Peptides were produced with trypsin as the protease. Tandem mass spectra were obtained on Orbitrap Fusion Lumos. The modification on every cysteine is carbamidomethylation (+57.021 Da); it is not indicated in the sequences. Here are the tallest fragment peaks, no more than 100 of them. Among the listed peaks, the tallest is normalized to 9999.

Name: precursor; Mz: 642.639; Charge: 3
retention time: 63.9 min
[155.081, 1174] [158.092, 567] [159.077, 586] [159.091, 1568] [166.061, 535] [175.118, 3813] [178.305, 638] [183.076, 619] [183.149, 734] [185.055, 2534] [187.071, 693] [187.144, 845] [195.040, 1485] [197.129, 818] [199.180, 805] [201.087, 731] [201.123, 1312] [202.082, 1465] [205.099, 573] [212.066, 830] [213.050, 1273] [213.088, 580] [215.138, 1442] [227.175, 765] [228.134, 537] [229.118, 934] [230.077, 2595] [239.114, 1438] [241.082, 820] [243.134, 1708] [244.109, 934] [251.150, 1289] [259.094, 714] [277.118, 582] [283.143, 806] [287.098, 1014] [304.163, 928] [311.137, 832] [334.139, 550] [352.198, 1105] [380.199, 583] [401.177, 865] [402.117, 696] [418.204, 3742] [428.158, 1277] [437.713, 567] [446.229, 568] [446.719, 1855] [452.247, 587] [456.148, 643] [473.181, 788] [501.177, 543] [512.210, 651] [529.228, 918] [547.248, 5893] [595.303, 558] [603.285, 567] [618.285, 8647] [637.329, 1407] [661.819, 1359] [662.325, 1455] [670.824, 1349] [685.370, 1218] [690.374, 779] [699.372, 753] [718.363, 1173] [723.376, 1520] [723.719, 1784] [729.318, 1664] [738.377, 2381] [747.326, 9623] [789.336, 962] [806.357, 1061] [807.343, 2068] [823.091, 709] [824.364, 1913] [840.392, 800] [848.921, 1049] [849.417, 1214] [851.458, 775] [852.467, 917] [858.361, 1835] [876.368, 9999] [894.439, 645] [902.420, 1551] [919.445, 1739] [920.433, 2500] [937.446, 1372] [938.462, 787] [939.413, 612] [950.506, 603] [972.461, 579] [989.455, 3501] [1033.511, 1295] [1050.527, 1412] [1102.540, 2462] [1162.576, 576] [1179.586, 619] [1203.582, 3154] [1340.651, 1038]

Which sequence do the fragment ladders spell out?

Precursor m/z 642.639 at 3+ works out to 1924.895 Da neutral mass.

y series, read from the C-terminus, beginning at water plus a proton (19.018):
y1 175.118: +156.100 = R
y2 304.163: +129.045 = E
y3 418.204: +114.041 = N
y4 547.248: +129.044 = E
y5 618.285: +71.037 = A
y6 747.326: +129.041 = E
y7 876.368: +129.042 = E
y8 989.455: +113.087 = L/I
y9 1102.540: +113.085 = L/I
y10 1203.582: +101.042 = T
y11 1340.651: +137.069 = H
Spacing between the final y ion and MH+: 585.25 = a gap (residues unknown)

b-ion series, N-terminus onward, starting at 1.007 (a proton):
b2 230.077: +229.070 = possibly D + N (order not shown)
b3 287.098: +57.021 = G
b4 473.181: +186.083 = W
b 824.364: +351.183 = a gap (residues unknown)
b 937.446: +113.082 = L/I
b 1050.527: +113.081 = L/I
b 1179.586: +129.059 = E

b 473.181 plus y 1340.651 differs from the neutral mass plus two protons by 113.08 = L/I

Sequence with mass gaps: <gap 229.070>GWLHTLLEEAENER. Any L could be I.

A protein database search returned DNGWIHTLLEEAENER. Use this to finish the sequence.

- DN: calculated 229.070, observed 229.070
Peptide mass: 1924.892 Da (calculated).

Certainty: almost certain
Assigned peaks: y1 175.118, y2 304.163, y3 418.204, y4 547.248, y5 618.285, y6 747.326, y7 876.368, y8 989.455, y9 1102.540, y10 1203.582, y11 1340.651, y11++ 670.824, y14++ 848.921, b2 230.077, b3 287.098, b4 473.181, b7 824.364, b8 937.446, b9 1050.527, b10 1179.586, y1-NH3 158.092, y3-NH3 401.177, y4-H2O 529.228, y6-H2O 729.318, y7-H2O 858.361, y11-H2O++ 661.819, y12-H2O++ 718.363, y14-NH3++ 840.392, b2-H2O 212.066, b2-NH3 213.050, b4-NH3 456.148, b7-H2O 806.357, b7-NH3 807.343, b8-H2O 919.445, b8-NH3 920.433, b9-NH3 1033.511, a2 202.082, internal-EA-H2O 183.076, internal-TL-CO 187.144, internal-TL-H2O 197.129, internal-LL-CO 199.180, internal-EA 201.087, internal-TL 215.138, internal-LL 227.175, internal-HT 239.114, internal-EE-H2O 241.082, internal-LE 243.134, internal-GW 244.109, internal-IH 251.150, internal-EE 259.094, internal-IHT 352.198, immonium W 159.091, y11-H2O++ isotope 662.325, y14++ isotope 849.417